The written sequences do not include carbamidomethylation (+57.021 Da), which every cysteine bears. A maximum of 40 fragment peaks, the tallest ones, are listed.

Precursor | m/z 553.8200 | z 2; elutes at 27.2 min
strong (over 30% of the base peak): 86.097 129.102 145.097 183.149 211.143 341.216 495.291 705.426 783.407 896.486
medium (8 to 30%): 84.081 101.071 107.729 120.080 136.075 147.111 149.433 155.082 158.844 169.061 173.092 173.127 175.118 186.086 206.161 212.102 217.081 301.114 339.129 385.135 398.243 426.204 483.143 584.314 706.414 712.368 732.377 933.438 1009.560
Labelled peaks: 86.097 is immonium L/I, 101.071 is immonium Q, 175.118 is y(1), 183.149 is a(2), 211.143 is b(2), 584.314 is y(5), 712.368 is y(6), 783.407 is y(7), 896.486 is y(8), 1009.560 is y(9)
Ranking:
- PLLAQNPTPR: 99%
Mods: none
Molecular formula: C49H83N15O14
Precursor error: +1.0 ppm
Share of listed intensity explained: 32%
Bonds covered: 6 of 9
Species: Aspergillus brasiliensis
Neutral mass: 1105.625 Da
Another precursor seems to contribute: ANDTPLPGPPK, charge 2, m/z 553.80; its peaks: 147.111 is y(1), 186.086 is b(2), 301.114 is b(3), 341.216 is y(3), 495.291 is y(5), 705.426 is y(7)

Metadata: The biological material was derived from Aspergillus brasiliensis CBS 101740. Sample conditions: strain: CBS 101740; material: conidia; treatment: pulsed light; dose: 1.24 J/cm2. The digesting enzyme was trypsin. The data come from Q Exactive HF.